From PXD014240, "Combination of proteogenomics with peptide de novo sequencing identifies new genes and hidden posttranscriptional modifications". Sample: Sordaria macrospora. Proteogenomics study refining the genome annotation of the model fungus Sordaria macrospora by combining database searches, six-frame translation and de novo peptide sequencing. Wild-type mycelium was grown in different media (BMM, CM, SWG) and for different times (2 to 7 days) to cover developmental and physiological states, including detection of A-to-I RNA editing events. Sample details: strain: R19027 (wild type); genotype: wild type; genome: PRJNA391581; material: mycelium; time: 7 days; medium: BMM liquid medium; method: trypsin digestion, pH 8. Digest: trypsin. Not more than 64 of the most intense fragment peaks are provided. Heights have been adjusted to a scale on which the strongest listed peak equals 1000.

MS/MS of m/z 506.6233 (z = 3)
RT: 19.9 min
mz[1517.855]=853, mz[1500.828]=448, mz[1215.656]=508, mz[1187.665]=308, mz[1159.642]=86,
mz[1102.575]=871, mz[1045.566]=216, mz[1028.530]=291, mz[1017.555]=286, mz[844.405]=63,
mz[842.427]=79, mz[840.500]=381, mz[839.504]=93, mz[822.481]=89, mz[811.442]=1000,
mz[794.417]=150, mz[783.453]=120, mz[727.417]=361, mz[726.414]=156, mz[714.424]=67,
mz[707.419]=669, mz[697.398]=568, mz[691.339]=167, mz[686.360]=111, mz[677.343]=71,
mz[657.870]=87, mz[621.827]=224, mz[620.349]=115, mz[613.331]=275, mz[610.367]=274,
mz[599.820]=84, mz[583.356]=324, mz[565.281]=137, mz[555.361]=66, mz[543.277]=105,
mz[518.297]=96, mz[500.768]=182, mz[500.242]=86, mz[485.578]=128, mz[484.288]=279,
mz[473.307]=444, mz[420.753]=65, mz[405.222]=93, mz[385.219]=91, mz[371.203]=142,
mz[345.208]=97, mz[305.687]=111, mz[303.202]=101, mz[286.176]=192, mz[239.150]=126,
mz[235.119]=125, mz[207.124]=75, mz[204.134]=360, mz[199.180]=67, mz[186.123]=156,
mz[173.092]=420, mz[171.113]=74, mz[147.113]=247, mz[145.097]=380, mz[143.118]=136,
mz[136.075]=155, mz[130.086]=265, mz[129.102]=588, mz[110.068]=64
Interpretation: VRDLVNNPHGLVGK
Reliability: confident, 99%
Modifications: none
Calculated mass: 1516.8474 Da
Precursor mass error: +0.4 ppm
Backbone bonds with an ion: 11 of 13
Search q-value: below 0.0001
Protein match: Piwi domain-containing protein (SMACR_08605, A0A8S8ZP79)
Protein positions: 881-894
Organism: Sordaria macrospora
Annotation: 147.113: y1 +K; 204.134: y2 +G; 303.202: y3 +V; 473.307: y5 +GL; 610.367: y6 +H; 305.687: y6++; 707.419: y7 +P; 371.203: b3 +VRD; 484.288: b4 +L; 583.356: b5 +V; 697.398: b6 +N; 811.442: b7 +N; 1102.575: b10 +PHG; 1215.656: b11 +L; 657.870: b12++ +V; 129.102: y1-H2O; 130.086: y1-NH3; 186.123: y2-H2O; 286.176: y3-NH3; 1017.555: y10-NH3; 239.150: b2-NH3; 794.417: b7-NH3; 1028.530: b9-NH3; 543.277: b10-NH3++; 599.820: b11-NH3++; 555.361: a5; 1187.665: a11; 1517.855: prec; 143.118: int(GL-CO); 171.113: int(GL); 207.124: int(PH-CO); 235.119: int(PH); 405.222: int(PHGL)
Probably mixed in: TALLLDHTK [z=2] - 173.092: b2; 385.219: y3; 500.242: y4; 613.331: y5; 726.414: y6